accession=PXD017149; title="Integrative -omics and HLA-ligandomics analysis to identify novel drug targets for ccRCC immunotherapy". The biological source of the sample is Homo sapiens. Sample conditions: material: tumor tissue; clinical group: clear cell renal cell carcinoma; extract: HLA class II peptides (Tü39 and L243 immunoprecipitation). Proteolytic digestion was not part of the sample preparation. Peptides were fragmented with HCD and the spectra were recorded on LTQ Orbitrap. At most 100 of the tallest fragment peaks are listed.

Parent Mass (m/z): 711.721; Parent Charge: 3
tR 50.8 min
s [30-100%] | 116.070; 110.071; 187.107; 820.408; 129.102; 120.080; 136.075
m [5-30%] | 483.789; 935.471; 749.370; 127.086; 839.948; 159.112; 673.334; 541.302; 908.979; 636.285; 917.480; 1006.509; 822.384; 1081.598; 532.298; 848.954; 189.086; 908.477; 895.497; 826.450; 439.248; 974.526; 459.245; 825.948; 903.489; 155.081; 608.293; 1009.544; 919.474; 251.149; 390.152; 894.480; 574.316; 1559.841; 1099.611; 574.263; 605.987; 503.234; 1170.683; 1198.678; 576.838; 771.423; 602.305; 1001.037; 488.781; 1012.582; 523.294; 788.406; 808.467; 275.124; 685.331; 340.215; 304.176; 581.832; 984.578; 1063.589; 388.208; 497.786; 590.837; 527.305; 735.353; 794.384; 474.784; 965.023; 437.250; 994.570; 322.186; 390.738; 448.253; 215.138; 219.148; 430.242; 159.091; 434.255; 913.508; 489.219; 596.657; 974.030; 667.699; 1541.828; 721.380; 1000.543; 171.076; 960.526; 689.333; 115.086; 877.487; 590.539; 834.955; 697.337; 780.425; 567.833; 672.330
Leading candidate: EPKRTLTSVSVFVDHHLAP, probability 99%
Mods: none
Elemental formula: C96H153N27O28
Theoretical neutral mass: 2132.1378 Da
Intensity explained: 53%
Cleavages seen: 11 of 18
Order taken from the database: E1-S8
Interpreted peaks:
immonium H: 110.071
y1: 116.070
immonium F: 120.080
int TS-H2O: 171.076
y2: 187.107
int TS: 189.086
int TL: 215.138
int HL: 251.149
int HH: 275.124
int HLA: 322.186
int HHL: 388.208
int DHH: 390.152
y4: 437.250
b8-H2O++: 448.253
int HHLA: 459.245
int VDHH: 489.219
b9-H2O++: 497.786
int DHHL: 503.234
b10-H2O++: 541.302
b11-H2O++: 590.837
y6: 689.333
b14-H2O++: 771.423
b14++: 780.425
y7: 788.406
b7-H2O: 808.467
b15-H2O++: 839.948
b15++: 848.954
b8-H2O: 895.497
b16-H2O++: 908.477
b16-H2O++ iso1: 908.979
b8: 913.508
b16++: 917.480
y8: 935.471
b17-H2O++: 965.023
b17++: 974.030
b17++ iso1: 974.526
a9: 984.578
b9-H2O: 994.570
b18-H2O++: 1000.543
b18-NH3++: 1001.037
b18++: 1009.544
b9: 1012.582
b10-H2O: 1081.598
b10: 1099.611
a11: 1170.683
b11: 1198.678
b14-H2O: 1541.828
b14: 1559.841